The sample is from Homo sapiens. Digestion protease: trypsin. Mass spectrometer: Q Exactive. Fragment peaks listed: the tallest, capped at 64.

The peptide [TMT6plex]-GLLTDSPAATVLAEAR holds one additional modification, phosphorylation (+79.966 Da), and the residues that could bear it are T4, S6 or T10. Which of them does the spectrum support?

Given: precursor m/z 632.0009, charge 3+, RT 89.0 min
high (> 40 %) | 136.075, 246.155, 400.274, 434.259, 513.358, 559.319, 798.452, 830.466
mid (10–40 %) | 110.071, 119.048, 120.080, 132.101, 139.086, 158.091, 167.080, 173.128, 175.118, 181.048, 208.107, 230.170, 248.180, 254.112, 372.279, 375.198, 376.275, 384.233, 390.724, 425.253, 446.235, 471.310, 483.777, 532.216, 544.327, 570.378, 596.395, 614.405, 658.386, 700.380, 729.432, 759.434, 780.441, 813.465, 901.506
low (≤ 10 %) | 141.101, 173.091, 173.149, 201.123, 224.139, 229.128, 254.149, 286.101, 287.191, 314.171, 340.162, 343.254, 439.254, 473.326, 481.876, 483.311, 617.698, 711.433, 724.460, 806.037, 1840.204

S6 is the modified position, so the peptide reads [TMT6plex]-GLLTDS[Phospho]PAATVLAEAR. Localization to S6 is in line with b4 at 614.405 and b5 at 729.432; localization to T4 is not. When tested against y7 at 759.434, y8 at 830.466 and y9 at 901.506, the placement at S6 holds and the placement at T10 does not.

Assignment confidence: 99%
Identified fragments: {"y1-NH3": 158.091, "internal AT": 173.091, "internal TV-CO": 173.128, "y1": 175.118, "internal TV": 201.123, "y2-NH3": 229.128, "tag ion": 230.170, "y2": 246.155, "b1": 287.191, "internal LAE": 314.171, "a2": 372.279, "y3": 375.198, "b2": 400.274, "y4": 446.235, "b3": 513.358, "y5": 559.319, "b4-H2O": 596.395, "b4": 614.405, "y6": 658.386, "b5": 729.432, "y7": 759.434, "b6-H3PO4": 798.452, "y8": 830.466, "y9": 901.506}